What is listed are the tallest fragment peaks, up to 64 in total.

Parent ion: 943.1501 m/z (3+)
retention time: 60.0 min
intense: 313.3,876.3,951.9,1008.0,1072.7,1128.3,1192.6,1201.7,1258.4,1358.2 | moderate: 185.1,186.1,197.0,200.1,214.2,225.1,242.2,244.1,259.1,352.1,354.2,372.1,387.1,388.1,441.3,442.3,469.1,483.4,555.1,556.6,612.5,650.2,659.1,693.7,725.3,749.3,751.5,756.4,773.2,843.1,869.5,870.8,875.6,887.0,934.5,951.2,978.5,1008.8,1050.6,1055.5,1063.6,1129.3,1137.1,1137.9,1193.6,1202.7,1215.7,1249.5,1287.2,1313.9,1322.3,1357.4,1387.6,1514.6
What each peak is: [(388.1, "y3"), (659.1, "y5"), (773.2, "y6"), (387.1, "y6++"), (1215.7, "y10"), (693.7, "y12++"), (887.0, "y15++"), (951.9, "y16++"), (1008.0, "y17++"), (1072.7, "y18++"), (1137.1, "y19++"), (1201.7, "y20++"), (1258.4, "y21++"), (1322.3, "y22++"), (1358.2, "y23++"), (185.1, "b2"), (313.3, "b3"), (555.1, "b5"), (1055.5, "b9"), (978.5, "b17++"), (756.4, "y6-NH3"), (1063.6, "y18-H2O++"), (1192.6, "y20-H2O++")]
Call: IAQLEEELEEEQGNTELVNDRLKK [99%]
Chemical formula: C119H199N33O46; Error: +1.3 ppm; Matched intensity: 54%; Bonds covered: 15 of 23; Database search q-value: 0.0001; Stretches of unproven order: E10-Q12, G13-N14, T15-L17, D20-R21, L22-K24

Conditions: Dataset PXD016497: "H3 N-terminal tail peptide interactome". Organism of origin: Xenopus laevis. Recorded for this sample: material: egg extract; extract: biotinylated H3.3 N-terminal tail peptide pull-down, streptavidin beads. The protease here was trypsin. Setup: Orbitrap Fusion, HCD. The fragment scans are low resolution (about ±0.5 m/z).